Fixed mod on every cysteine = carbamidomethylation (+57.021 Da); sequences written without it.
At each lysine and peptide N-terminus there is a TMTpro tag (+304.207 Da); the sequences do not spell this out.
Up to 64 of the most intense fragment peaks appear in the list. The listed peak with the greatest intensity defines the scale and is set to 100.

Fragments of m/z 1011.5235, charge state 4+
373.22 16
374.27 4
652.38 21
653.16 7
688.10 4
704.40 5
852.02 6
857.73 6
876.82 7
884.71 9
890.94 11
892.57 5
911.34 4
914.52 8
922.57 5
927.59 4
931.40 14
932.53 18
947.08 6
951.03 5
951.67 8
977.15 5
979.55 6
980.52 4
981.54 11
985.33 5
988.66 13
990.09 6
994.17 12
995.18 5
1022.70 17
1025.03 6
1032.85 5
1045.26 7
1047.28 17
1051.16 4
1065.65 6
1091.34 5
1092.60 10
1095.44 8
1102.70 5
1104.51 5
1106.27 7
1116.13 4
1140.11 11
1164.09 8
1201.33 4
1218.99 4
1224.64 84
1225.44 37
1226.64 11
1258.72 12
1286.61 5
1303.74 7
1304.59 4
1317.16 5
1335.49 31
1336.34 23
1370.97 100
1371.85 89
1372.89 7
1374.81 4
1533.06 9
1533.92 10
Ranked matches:
* EATDELDALLASLTENLIDHTVAPQVSSTSMITPR: highly likely
Modified residues: only the fixed ones | Chemical formula: C167[13C]7H289N43[15N]2O62S | Calculated mass: 4042.0741 Da | Cleavages seen: 7 of 34 | Protein match: Band 4.1-like protein 5 (EPB41L5, Q9HCM4) | Location: 630-664 | Taxon: Homo sapiens | Precursor neutral mass: 4042.065 Da | Order not fixed by the main ion series: E1-S12, L13-V22, P24-V26, S28-T29, S30-I32, T33-R35
Marked peaks:
373.22 → y3
374.27 → y3+i
652.38 → y12²⁺
704.40 → y6
892.57 → y8
979.55 → y9
980.52 → y9+i
1286.61 → y12-NH3
1303.74 → y12
1304.59 → y12+i
1335.49 → b22²⁺
1370.97 → b23²⁺
1374.81 → y13
1533.06 → b26²⁺
1533.92 → b12

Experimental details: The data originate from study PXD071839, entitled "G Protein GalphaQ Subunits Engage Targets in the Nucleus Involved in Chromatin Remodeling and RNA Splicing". Taxon: Homo sapiens. Recorded for this sample: strain: HEK293A; material: cells; extract: streptavidin pulldown of biotinylated proteins; multiplexed conditions: Galphaq(Q209L)-TurboID, Galphaq(wild type)-TurboID, TurboID-CaaX control. The peptides come from proteins digested with trypsin. Fragmentation was carried out by CID, with Orbitrap Fusion as the instrument. Expect fragment mass errors of up to 0.5 m/z.